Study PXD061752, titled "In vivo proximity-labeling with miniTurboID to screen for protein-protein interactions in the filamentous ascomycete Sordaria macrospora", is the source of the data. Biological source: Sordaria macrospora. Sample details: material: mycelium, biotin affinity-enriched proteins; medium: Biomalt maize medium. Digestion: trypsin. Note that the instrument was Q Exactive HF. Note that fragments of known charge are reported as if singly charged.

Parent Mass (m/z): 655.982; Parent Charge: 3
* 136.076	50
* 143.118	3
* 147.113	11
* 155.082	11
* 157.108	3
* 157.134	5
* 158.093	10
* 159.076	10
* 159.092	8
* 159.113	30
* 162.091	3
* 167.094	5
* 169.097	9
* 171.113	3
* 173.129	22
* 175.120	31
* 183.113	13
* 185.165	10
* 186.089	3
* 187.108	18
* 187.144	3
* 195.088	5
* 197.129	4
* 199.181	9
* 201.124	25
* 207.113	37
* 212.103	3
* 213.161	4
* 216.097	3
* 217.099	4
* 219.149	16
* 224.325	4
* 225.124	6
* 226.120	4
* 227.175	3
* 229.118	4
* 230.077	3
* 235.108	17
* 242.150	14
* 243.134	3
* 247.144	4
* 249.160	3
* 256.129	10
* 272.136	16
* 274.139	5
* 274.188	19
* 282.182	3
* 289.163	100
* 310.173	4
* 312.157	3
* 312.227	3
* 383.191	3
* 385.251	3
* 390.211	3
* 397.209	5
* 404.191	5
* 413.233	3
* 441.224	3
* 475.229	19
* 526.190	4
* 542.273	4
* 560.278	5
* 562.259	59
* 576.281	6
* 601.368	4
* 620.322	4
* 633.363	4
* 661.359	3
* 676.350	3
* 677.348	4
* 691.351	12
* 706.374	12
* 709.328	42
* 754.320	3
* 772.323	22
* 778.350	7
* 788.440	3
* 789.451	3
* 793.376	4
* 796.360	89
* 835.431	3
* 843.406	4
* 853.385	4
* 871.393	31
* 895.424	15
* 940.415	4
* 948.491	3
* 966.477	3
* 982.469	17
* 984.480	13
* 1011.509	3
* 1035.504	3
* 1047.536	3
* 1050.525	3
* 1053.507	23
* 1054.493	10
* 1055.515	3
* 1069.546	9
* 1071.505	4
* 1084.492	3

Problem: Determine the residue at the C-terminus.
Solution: Arginine, symbol R.

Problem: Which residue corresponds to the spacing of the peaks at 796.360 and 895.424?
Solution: The residue matching the gap of 99.064 is valine (V), residue mass 99.068.

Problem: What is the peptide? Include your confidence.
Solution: FVGHTN[Deamidated]DVLSVSFSADNR
Chance of being right: 98%

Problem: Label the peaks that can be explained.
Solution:
| m/z | ion |
|---|---|
| 157.108 | y_1-18 |
| 158.093 | y_1-17 |
| 159.076 | SA internal |
| 159.113 | SV-28 internal |
| 167.094 | GH-28 internal |
| 169.097 | SV-18 internal |
| 173.129 | LS-28 internal |
| 175.120 | y_1 |
| 183.113 | LS-18 internal |
| 185.165 | VL-28 internal |
| 187.108 | SV internal |
| 195.088 | GH internal |
| 201.124 | LS internal |
| 207.113 | SF-28 internal |
| 213.161 | VL internal |
| 217.099 | SF-18 internal |
| 219.149 | a_2 |
| 230.077 | DN internal |
| 235.108 | SF internal |
| 247.144 | b_2 |
| 256.129 | SVS-18 internal |
| 272.136 | y_2-17 |
| 274.139 | SVS internal |
| 289.163 | y_2 |
| 404.191 | y_3 |
| 413.233 | a_4 |
| 441.224 | b_4 |
| 475.229 | y_4 |
| 542.273 | b_5 |
| 562.259 | y_5 |
| 709.328 | y_6 |
| 754.320 | b_7-18 |
| 772.323 | b_7 |
| 778.350 | y_7-18 |
| 796.360 | y_7 |
| 843.406 | a_8 |
| 853.385 | b_8-18 |
| 871.393 | b_8 |
| 895.424 | y_8 |
| 966.477 | b_9-18 |
| 982.469 | y_9 |
| 984.480 | b_9 |
| 1053.507 | b_10-18 |
| 1054.493 | b_10-17 |
| 1071.505 | b_10 |

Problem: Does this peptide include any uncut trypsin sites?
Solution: Zero.

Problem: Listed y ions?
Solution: y1, y2, y3, y4, y5, y6, y7, y8 and y9.